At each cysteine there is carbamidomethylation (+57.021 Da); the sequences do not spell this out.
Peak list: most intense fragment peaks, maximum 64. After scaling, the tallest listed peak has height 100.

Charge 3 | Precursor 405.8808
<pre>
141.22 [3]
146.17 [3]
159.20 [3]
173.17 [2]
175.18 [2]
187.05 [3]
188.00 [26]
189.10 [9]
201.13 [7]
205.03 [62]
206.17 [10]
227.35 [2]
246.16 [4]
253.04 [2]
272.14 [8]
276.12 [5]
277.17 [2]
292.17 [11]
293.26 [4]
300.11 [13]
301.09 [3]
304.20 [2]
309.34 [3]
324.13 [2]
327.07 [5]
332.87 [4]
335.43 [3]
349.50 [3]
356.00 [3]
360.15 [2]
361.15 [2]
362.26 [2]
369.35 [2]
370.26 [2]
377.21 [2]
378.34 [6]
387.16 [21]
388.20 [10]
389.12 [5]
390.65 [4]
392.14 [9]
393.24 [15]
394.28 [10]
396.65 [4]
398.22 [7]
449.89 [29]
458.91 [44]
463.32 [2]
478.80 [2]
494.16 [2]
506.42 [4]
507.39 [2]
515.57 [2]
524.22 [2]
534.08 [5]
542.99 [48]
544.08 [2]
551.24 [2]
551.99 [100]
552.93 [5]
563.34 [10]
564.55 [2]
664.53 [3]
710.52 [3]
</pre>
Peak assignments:
175.18 → y_1 +R
246.16 → y_2 +A
393.24 → y_3 +F
506.42 → y_4 +L
563.34 → y_5 +G
458.91 → y_8(2+) +DHT
551.99 → y_9(2+) +W
300.11 → b_2 +IW
392.14 → y_7-18(2+)
449.89 → y_8-18(2+)
542.99 → y_9-18(2+)
272.14 → a_2
387.16 → a_3
159.20 → imm(W)
507.39 → y_4 M+1
Proposed sequence: IWDHTGLFAR
Confidence in the match: high
Modified residues: none
Calculated mass: 1214.6196 Da
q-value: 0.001
Protein match: Transporter, MotA/TolQ/ExbB proton channel family (MXAN_1448, Q1DCB8)
Residues the ladder does not order: D3-T5

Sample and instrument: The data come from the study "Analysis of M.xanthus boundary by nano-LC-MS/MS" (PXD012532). Species of origin: Myxococcus xanthus DK 1622. Proteomics of Myxococcus xanthus colony boundaries formed between wild-type DK1622 and the incompatible immunity mutant ΔMXAN_0049 on agar plates. Cells from the boundary zone are compared with cells from non-boundary interaction zones (DK1622 against DK1622 and ΔMXAN_0049 against ΔMXAN_0049), with three biological replicates each. Digested with trypsin. Tandem mass spectra were obtained on LTQ Orbitrap Velos by means of CID fragmentation. MS2 resolution: low (0.5 m/z tolerance).